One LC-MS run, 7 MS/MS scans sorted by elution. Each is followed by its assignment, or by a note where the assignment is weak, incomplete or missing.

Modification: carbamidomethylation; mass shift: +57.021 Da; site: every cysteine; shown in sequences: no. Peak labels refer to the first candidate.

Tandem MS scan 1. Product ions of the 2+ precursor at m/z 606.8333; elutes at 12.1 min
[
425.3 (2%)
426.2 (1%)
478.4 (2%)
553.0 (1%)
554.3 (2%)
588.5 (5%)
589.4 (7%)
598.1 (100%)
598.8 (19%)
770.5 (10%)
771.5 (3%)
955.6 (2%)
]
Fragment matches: 770.5 [y7]; 955.6 [y9 +GK]; 478.4 [y9++]; 425.3 [b4-H2O]; 598.1 [precursor-H2O++]; 771.5 [y7 isotope]
Call: QEGKPENIVAK 60%

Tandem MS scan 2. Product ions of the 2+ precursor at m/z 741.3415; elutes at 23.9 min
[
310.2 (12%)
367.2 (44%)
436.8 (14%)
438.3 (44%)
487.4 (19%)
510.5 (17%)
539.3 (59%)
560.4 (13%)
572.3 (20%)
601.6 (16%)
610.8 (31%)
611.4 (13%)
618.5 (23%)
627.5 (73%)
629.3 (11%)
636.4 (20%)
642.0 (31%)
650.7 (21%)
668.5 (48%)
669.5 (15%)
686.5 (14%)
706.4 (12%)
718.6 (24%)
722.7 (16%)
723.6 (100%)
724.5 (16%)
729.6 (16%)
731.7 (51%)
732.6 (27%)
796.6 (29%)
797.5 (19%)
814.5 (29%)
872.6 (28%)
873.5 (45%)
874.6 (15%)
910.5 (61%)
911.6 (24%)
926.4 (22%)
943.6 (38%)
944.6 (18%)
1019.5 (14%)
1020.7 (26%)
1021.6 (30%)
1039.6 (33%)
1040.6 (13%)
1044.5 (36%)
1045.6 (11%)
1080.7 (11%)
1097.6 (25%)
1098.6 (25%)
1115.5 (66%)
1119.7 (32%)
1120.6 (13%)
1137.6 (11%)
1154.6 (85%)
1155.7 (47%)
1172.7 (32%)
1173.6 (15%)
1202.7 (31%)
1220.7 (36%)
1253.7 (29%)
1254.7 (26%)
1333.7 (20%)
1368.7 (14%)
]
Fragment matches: 367.2 [y3 +GKY]; 438.3 [y4 +A]; 539.3 [y5 +T]; 668.5 [y6 +E]; 796.6 [y7 +Q]; 910.5 [y8 +N]; 1039.6 [y9 +E]; 1154.6 [y10 +D]; 1253.7 [y11 +V]; 627.5 [y11++]; 1368.7 [y12 +D]; 572.3 [b5]; 686.5 [b6 +N]; 814.5 [b7 +Q]; 943.6 [b8 +E]; 1044.5 [b9 +T]; 1115.5 [b10 +A]; 1172.7 [b11 +G]; 1137.6 [y10-NH3]; 926.4 [b8-NH3]; 1097.6 [b10-H2O]; 1098.6 [b10-NH3]; 310.2 [y2 or b3-H2O]; 669.5 [y6 isotope]; 797.5 [y7 isotope]; 911.6 [y8 isotope]; 944.6 [b8 isotope]; 1040.6 [y9 isotope]; 1045.6 [b9 isotope]; 1155.7 [y10 isotope]; 1173.6 [b11 isotope]; 1254.7 [y11 isotope]
Call: IDVDENQETAGKY 99%

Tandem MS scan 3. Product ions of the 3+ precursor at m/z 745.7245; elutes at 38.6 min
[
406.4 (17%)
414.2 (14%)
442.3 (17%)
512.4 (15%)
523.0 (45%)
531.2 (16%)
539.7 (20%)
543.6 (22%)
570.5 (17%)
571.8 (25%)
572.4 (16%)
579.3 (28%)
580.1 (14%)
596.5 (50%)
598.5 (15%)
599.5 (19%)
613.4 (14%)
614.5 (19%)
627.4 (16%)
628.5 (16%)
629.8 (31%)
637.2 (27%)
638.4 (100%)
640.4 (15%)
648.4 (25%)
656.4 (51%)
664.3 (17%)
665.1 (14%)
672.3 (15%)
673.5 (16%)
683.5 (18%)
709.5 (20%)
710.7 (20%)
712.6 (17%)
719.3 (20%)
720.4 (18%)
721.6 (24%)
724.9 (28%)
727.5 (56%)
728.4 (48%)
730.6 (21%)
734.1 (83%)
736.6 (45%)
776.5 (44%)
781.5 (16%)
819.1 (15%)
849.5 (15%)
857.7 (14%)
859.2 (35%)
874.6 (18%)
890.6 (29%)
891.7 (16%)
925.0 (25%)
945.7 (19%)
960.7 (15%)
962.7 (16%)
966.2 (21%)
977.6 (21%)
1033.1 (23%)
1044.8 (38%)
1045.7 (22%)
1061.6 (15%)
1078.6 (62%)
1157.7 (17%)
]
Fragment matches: 406.4 [y4]; 648.4 [y6 +EI]; 719.3 [y7 +A]; 776.5 [y8 +G]; 890.6 [y9 +N]; 977.6 [y10 +S]; 1078.6 [y11 +T]; 596.5 [y12++ +L]; 1033.1 [y19++]; 523.0 [b9++]; 1157.7 [b10 +L]; 579.3 [b10++]; 629.8 [b11++ +T]; 673.5 [b12++ +S]; 730.6 [b13++ +N]; 859.2 [b16++ +GAE]; 966.2 [b18++ +IT]; 1061.6 [y11-NH3]; 570.5 [b10-H2O++]; 721.6 [b13-H2O++]; 891.7 [y9 isotope]
Call: AVIERFNN[+0.9840]VLTSNGAEITGTK 35%; or AVIERFN[+0.9840]NVLTSNGAEITGTK 30%; or AVIER[+0.9840]FNNVLTSNGAEITGTK 20%
Positional isomers that this scan does not fully resolve.

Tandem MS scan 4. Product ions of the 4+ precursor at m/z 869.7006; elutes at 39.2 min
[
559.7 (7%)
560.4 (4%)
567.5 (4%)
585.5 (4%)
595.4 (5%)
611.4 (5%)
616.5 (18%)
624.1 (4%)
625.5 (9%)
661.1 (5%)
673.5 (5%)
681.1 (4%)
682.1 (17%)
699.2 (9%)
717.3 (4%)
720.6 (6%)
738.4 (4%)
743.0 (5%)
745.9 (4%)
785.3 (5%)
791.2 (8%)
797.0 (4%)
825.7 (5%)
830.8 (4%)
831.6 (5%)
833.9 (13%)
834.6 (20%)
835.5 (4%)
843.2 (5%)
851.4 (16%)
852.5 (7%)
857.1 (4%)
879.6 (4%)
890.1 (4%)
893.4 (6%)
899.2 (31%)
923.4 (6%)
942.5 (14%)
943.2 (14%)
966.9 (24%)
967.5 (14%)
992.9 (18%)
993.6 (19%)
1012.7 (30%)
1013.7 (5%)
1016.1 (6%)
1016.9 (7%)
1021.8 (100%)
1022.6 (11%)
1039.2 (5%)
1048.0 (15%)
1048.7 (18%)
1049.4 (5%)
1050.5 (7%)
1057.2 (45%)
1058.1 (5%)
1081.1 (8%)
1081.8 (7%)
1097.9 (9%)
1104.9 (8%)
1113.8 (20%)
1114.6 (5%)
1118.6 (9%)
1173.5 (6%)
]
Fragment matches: 834.6 [y14++]; 899.2 [y15++ +E]; 942.5 [y16++ +S]; 992.9 [y17++ +T]; 1021.8 [y18++ +G]; 1057.2 [y19++ +A]; 1113.8 [y20++ +L]; 966.9 [y27+++]; 1097.9 [y32+++]; 879.6 [b10]; 625.5 [b14++]; 682.1 [b15++ +L]; 1048.0 [y19-H2O++]; 1118.6 [b13-H2O]; 851.4 [a10]; 1012.7 [y28+++ or y18-H2O++]
Call: ALAAGGHAVMLGSLLAGTSESPGETEIYQGRRFK via the M+1 peak 85%; or ALAAGGHAVMLGSLLAGTSESPGETEIYQ[+0.9840]GRRFK 5%
The 1 Da shift has two readings: isotope or deamidation.

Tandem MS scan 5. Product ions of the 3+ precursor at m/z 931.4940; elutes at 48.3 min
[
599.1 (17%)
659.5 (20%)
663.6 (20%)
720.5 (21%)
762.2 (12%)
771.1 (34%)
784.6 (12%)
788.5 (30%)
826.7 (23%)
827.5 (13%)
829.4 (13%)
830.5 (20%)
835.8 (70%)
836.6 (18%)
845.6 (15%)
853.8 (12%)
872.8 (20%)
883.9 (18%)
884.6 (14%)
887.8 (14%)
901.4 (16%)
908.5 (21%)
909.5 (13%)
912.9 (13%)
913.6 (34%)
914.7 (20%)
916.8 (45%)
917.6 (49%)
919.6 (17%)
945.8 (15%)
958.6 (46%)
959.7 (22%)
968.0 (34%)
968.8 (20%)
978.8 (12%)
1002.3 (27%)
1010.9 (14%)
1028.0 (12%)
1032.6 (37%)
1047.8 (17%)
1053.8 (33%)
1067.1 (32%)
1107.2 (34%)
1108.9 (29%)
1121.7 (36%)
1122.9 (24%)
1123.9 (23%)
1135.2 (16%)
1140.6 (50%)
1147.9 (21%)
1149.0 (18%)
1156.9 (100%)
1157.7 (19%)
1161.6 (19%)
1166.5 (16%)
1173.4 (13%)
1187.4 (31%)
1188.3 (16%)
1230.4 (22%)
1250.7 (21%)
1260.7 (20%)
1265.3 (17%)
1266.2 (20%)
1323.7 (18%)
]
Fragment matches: 659.5 [y6]; 788.5 [y7 +E]; 901.4 [y8 +L]; 958.6 [y9 +G]; 1121.7 [y10 +Y]; 1250.7 [y11 +E]; 1156.9 [y20++]; 1230.4 [y21++ +F]; 599.1 [b10++]; 663.6 [b11++ +E]; 720.5 [b12++ +N]; 771.1 [b13++ +T]; 835.8 [b14++ +E]; 916.8 [b15++ +Y]; 945.8 [b16++ +G]; 1002.3 [b17++ +L]; 1187.4 [b20++ +ELQ]; 1265.3 [b22++ +GV]; 884.6 [y8-NH3]; 959.7 [y9 isotope]
Call: FALFPHRTILENTEYGLELQGVDK via the M+2 peak 85%; or FALFPHRTILEN[+0.9840]TEYGLELQGVDK via the M+1 peak 15%
The 1 Da shift has two readings: isotope or deamidation.

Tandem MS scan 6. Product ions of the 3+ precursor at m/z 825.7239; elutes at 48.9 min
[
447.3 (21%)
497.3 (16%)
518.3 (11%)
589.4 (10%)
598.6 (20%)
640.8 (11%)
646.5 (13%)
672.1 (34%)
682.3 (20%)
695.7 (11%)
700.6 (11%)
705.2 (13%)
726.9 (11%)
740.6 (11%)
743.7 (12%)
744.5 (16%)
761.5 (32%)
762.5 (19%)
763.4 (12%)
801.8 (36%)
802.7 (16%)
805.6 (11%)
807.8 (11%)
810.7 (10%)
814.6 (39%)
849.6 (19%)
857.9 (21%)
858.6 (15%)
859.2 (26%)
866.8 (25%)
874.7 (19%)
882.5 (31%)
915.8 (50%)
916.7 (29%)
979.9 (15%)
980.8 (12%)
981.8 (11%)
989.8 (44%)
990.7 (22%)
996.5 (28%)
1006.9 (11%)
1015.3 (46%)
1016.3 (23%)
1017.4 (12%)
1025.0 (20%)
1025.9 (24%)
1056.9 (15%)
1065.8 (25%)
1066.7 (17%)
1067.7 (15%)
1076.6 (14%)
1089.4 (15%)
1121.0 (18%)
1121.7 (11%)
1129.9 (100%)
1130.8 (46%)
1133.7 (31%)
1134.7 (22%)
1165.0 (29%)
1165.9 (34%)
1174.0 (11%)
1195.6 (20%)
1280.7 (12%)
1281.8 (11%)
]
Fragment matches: 447.3 [y4]; 646.5 [y6 +QA]; 761.5 [y7 +D]; 874.7 [y8 +L]; 989.8 [y9 +D]; 1076.6 [y10 +S]; 1133.7 [y11 +G]; 1280.7 [y12 +F]; 640.8 [y12++]; 705.2 [y13++ +Q]; 740.6 [y14++ +A]; 996.5 [b8]; 1195.6 [b10 +AQ]; 598.6 [b10++]; 672.1 [b11++ +F]; 700.6 [b12++ +G]; 801.8 [b14++ +SD]; 857.9 [b15++ +L]; 915.8 [b16++ +D]; 979.9 [b17++ +Q]; 1015.3 [b18++ +A]; 1065.8 [b19++ +T]; 1129.9 [b20++ +Q]; 518.3 [y5 or b4-H2O]; 849.6 [b7 or y16++]; 762.5 [y7 isotope]; 990.7 [y9 isotope]; 1134.7 [y11 isotope]; 1281.8 [y12 isotope]
Call: SYRELEAFAQFGSDLDQATQAK 90%

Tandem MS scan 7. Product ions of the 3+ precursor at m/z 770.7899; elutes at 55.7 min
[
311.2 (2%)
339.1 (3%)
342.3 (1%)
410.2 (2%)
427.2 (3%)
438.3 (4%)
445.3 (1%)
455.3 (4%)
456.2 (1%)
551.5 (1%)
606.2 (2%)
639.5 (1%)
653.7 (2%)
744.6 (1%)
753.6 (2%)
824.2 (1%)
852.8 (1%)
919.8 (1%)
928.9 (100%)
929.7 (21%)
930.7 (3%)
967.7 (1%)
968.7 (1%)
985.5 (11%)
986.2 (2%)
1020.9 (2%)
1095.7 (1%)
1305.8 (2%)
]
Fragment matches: 1305.8 [y12]; 653.7 [y12++]; 928.9 [y17++]; 985.5 [y18++ +L]; 342.3 [b4]; 455.3 [b5 +L]; 438.3 [b5-NH3]; 456.2 [b5 isotope]
Call: VGNALPLINIPVGTVVHNIELK 90%

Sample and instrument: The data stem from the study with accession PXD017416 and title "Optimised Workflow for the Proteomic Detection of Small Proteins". The sample originates from Bacillus subtilis subsp. subtilis str. 168. Experimental condition: strain: 168 trp+; material: cells (intracellular proteins); extract: Lys-C digest; method: LTQ Orbitrap Elite, CID. Ion dissociation was performed by CID. Fragment tolerance: 0.5 m/z.